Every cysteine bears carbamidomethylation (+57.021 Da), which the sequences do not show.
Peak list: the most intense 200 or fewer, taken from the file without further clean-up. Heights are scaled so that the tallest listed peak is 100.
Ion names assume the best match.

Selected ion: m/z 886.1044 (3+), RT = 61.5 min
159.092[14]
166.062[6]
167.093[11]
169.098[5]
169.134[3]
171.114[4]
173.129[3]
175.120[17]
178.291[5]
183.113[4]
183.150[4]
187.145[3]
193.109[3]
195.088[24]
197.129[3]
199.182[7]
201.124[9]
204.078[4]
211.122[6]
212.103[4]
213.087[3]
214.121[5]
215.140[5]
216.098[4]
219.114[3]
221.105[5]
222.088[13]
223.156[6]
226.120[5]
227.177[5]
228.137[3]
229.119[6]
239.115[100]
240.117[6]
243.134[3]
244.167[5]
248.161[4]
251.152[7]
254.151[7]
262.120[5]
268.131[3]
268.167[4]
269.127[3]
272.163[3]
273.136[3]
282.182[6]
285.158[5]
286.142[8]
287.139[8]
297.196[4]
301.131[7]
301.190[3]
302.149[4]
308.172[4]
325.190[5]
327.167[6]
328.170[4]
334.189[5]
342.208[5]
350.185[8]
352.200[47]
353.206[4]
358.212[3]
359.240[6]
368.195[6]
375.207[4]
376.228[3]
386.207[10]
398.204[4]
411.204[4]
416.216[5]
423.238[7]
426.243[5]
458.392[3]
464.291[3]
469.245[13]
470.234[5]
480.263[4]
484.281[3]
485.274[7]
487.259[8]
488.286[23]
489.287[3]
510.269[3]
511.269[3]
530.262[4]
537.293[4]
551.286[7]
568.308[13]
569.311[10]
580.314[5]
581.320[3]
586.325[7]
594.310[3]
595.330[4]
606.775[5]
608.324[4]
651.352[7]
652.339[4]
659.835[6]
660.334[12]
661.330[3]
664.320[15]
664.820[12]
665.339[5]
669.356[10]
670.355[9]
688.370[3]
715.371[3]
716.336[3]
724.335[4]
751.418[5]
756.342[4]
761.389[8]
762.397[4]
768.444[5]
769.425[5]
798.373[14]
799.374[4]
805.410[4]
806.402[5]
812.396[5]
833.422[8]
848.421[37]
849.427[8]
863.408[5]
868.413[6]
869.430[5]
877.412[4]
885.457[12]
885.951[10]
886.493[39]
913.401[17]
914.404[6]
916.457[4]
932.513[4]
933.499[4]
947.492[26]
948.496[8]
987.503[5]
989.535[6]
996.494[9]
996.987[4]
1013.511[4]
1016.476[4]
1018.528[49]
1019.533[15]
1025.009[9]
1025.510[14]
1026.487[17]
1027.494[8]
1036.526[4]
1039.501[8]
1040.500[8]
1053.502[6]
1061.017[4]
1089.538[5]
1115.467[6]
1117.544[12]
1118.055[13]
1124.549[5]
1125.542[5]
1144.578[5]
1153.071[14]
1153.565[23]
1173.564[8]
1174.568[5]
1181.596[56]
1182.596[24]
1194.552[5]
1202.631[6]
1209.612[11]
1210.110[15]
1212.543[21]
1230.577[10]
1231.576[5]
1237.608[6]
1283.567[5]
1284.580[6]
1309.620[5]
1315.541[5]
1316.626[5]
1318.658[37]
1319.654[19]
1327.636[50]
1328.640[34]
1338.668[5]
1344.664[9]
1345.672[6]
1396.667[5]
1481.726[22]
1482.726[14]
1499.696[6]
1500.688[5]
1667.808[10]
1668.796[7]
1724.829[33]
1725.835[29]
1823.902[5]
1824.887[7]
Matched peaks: 175.120 [y1]; 359.240 [y3]; 488.286 [y4]; 660.334 [y6]; 761.389 [y7]; 848.421 [y8]; 947.492 [y9]; 1018.528 [y10]; 1181.596 [y11]; 1318.658 [y12]; 659.835 [y12(2+)]; 1481.726 [y13]; 1667.808 [y14]; 1724.829 [y15]; 1823.902 [y16]; 996.494 [y18(2+)]; 1025.009 [y19(2+)]; 1117.544 [y22(2+)]; 1153.071 [y23(2+)]; 1209.612 [y24(2+)]; 239.115 [b2]; 352.200 [b3]; 423.238 [b4]; 480.263 [b5]; 537.293 [b6]; 608.324 [b7]; 665.339 [b8]; 833.422 [b10]; 932.513 [b11]; 989.535 [b12]; 1338.668 [b14]; 342.208 [y3-NH3]; 987.503 [y18-H2O(2+)]; 1016.476 [y19-NH3(2+)]; 221.105 [b2-H2O]; 334.189 [b3-H2O]; 211.122 [a2]; 169.098 [int. PA]; 171.114 [int. AV]; 223.156 [int. HL-CO]; 226.120 [int. AGP]; 228.137 [int. AVG]; 251.152 [int. HL]; 268.167 [int. PAV]; 273.136 [int. YH-CO]; 301.131 [int. YH]; 325.190 [int. GPAV]; 511.269 [int. PAVGW]; 159.092 [immonium W]; 240.117 [b2 13C]; 353.206 [b3 13C]; 489.287 [y4 13C]; 762.397 [y7 13C]; 849.427 [y8 13C]; 948.496 [y9 13C]; 996.987 [y18(2+) 13C]; 1019.533 [y10 13C]; 1025.510 [y19(2+) 13C]; 1118.055 [y22(2+) 13C]; 1153.565 [y23(2+) 13C]; 1182.596 [y11 13C]; 1210.110 [y24(2+) 13C]; 1319.654 [y12 13C]; 1482.726 [y13 13C]; 1725.835 [y15 13C]
Interpretation: THLAGGAGPAVGWYHYAVSTGDEALR
Confidence: 0.99
Close rivals: n/a
PTMs: none; Elemental formula: C119H174N34O36; Calculated mass: 2655.2830 Da; Intensity explained: 49%; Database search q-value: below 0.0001; Observed mass: 2655.291 Da; Stretches of unproven order: T1-H2, P9-A10, G21-D22, A24-L25

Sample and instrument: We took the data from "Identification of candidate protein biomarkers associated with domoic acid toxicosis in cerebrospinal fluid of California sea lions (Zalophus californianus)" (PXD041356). Organism of origin: Zalophus californianus. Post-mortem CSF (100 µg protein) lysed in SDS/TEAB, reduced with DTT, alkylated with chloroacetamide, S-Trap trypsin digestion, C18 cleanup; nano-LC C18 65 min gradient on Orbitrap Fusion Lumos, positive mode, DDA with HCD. Sample details: material: cerebrospinal fluid; setting: stranded animals in rehabilitation, collected post-mortem. The proteins were cleaved with trypsin. Mass spectrometer: Orbitrap Fusion Lumos.